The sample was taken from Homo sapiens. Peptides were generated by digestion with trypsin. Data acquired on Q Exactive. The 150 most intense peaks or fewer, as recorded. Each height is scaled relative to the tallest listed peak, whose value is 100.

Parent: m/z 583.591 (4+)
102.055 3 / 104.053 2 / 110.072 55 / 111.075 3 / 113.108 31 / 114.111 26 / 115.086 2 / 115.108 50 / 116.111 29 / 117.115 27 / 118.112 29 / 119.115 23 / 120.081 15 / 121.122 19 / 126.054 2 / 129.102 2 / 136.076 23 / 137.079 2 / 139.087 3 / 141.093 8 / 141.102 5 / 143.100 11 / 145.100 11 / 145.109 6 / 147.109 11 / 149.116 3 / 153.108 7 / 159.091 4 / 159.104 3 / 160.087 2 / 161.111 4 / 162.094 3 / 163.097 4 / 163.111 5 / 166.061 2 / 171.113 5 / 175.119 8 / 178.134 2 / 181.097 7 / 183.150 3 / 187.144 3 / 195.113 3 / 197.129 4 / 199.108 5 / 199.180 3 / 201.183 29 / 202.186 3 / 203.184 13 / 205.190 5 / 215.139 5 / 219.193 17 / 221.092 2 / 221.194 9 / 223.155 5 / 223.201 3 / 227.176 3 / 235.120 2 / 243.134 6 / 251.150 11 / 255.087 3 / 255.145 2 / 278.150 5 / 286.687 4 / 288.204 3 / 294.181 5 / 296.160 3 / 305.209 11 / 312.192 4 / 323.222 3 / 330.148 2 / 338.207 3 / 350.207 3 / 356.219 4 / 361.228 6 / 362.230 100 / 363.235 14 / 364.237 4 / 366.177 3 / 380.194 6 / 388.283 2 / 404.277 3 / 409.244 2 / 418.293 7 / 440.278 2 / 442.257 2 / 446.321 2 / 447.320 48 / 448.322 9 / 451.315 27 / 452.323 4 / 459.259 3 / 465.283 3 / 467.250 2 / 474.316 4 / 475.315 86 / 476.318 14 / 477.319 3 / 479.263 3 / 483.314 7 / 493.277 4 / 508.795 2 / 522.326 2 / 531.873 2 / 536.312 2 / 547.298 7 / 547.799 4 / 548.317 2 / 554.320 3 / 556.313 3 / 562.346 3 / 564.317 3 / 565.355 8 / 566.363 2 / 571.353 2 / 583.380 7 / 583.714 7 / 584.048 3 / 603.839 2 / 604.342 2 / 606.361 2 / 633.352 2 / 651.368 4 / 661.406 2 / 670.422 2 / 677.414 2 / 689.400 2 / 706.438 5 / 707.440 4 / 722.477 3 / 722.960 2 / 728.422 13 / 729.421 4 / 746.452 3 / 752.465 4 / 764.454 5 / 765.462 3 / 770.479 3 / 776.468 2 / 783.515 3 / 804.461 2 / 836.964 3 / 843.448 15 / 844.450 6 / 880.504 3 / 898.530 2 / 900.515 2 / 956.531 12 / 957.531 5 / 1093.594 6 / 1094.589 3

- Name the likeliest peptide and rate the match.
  {"[iTRAQ8plex]-GLPPTLLELHLDYNK[iTRAQ8plex]": 0.99}

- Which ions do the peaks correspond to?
  451.315 -> y1 +K[iTRAQ8plex] | 565.355 -> y2 +N | 728.422 -> y3 +Y | 843.448 -> y4 +D | 956.531 -> y5 +L | 1093.594 -> y6 +H | 547.298 -> y6^2+ | 603.839 -> y7^2+ +L | 880.504 -> y12^2+ | 362.230 -> b1 +[iTRAQ8plex]-G | 475.315 -> b2 +L | 752.465 -> b5-H2O | 447.320 -> a2 | 171.113 -> internal PT-CO | 181.097 -> internal PT-H2O | 187.144 -> internal TL-CO | 195.113 -> internal PP | 197.129 -> internal TL-H2O | 199.108 -> internal PT | 199.180 -> internal LL-CO | 215.139 -> internal TL | 223.155 -> internal LH-CO | 227.176 -> internal LL | 243.134 -> internal LE | 251.150 -> internal LH | 278.150 -> internal PPT-H2O | 294.181 -> internal PTL-H2O | 296.160 -> internal PPT | 312.192 -> internal PTL | 338.207 -> internal LLE-H2O | 356.219 -> internal LLE | 366.177 -> internal HLD | 380.194 -> internal ELH | 409.244 -> internal LPPT | 493.277 -> internal LELH | 522.326 -> internal PPTLL | 554.320 -> internal PTLLE | 651.368 -> internal PPTLLE | 102.055 -> imm. E | 110.072 -> imm. H | 136.076 -> imm. Y | 305.209 -> cleaved tag | 113.108 -> reporter ion | 114.111 -> reporter ion | 115.108 -> reporter ion | 116.111 -> reporter ion | 117.115 -> reporter ion | 118.112 -> reporter ion | 119.115 -> reporter ion | 121.122 -> reporter ion | 111.075 -> imm. H M+1 | 137.079 -> imm. Y M+1 | 363.235 -> b1 M+1 | 364.237 -> b1 M+2 | 448.322 -> a2 M+1 | 452.323 -> y1 M+1 | 476.318 -> b2 M+1 | 477.319 -> b2 M+2 | 547.799 -> y6^2+ M+1 | 566.363 -> y2 M+1 | 604.342 -> y7^2+ M+1 | 729.421 -> y3 M+1 | 844.450 -> y4 M+1 | 957.531 -> y5 M+1 | 1094.589 -> y6 M+1

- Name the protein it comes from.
  Asporin (ASPN, Q9BXN1), residues 238 to 252.